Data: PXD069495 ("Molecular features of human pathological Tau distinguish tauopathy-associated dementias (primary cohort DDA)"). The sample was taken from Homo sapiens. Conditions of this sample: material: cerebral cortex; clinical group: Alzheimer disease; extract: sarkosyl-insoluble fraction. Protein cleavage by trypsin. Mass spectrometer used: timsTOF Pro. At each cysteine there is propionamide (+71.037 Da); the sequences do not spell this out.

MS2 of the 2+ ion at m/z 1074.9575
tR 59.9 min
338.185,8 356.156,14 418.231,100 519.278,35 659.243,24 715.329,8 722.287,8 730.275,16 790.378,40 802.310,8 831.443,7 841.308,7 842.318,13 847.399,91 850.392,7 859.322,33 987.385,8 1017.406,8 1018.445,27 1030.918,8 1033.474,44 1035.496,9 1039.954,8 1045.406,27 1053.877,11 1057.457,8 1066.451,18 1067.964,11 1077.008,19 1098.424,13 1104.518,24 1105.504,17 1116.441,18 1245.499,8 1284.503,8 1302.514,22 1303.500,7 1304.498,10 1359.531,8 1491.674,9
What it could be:
- GGPGSECAEWAWGPCTPSSK, high
Formula: C92H133N25O31S2 | Precursor mass error: -1.7 ppm | Matched intensity: 72% | Bond coverage: 10 of 19 | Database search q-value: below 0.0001 | Source protein: Midkine (MDK, P21741) | Protein's organism: Homo sapiens | Measured neutral mass: 2147.900 Da | Residues the ladder does not order: G1-S5, E6-C7, P14-C15, P17-K20
What each peak is: 356.156 is b5+, 418.231 is y4+, 519.278 is y5+, 659.243 is b7+, 730.275 is b8+, 790.378 is y7+, 841.308 is b9-H2O+, 847.399 is y8+, 859.322 is b9+, 1017.406 is a10+, 1033.474 is y9+, 1045.406 is b10+, 1066.451 is parent-NH3++, 1098.424 is b11-H2O+, 1104.518 is y10+, 1116.441 is b11+, 1284.503 is b12-H2O+, 1302.514 is b12+, 1359.531 is b13+